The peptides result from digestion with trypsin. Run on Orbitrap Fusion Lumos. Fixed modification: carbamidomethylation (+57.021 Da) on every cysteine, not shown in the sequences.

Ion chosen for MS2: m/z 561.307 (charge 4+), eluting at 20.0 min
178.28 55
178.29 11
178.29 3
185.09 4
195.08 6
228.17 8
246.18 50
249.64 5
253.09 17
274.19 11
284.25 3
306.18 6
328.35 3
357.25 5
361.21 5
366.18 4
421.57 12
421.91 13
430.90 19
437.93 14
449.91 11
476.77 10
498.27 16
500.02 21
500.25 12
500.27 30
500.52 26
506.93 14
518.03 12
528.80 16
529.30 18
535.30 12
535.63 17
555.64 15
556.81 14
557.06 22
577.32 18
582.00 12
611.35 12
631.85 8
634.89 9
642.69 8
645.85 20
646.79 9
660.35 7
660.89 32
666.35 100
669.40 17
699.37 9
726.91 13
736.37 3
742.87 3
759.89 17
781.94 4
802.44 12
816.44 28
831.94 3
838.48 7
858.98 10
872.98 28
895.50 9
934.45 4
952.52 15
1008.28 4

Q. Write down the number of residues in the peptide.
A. Residues: 21.

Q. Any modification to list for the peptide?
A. None to report.

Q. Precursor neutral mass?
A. With 1.00728 as the proton mass, (m/z − 1.00728) × 4 = 2241.199 Da.

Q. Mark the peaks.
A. y2-18 (228.17), y2 (246.18), y4^2 (249.64), int HD (253.09), y5^2 (306.18), y3 (361.21), int IHD (366.18), b11^3 (430.90), b12^3 (449.91), y10^2 (476.77), y4 (498.27), b4 (500.25), b15^3 (506.93), b9^2 (528.80), b9^2 13C (529.30), parent-18^4 (556.81), parent-17^4 (557.06), b10^2 (577.32), y5 (611.35), b11^2 (645.85), b19^3 (666.35), b20^3 (699.37), b15^2 (759.89), b16^2 (816.44), y8 (838.48), b17^2 (872.98), y9 (895.50), y10 (952.52)

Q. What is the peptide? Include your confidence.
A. EVRDTSLRVPHGGGGIIHDVK
Confidence: 0.99
Competing matches: none

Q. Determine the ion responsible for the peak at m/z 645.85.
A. Peak at m/z 645.85, assigned b11^2: the first 11 residues (EVRDTSLRVPH), charge 2+.

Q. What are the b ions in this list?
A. b4, b9, b10, b11, b12, b15, b16, b17, b19 and b20.

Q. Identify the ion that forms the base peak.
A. The peak at m/z 666.35 is assigned to b19^3, which represents the first 19 residues (EVRDTSLRVPHGGGGIIHD), charge 3+.

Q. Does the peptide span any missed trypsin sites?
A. 2, after R3 and R8.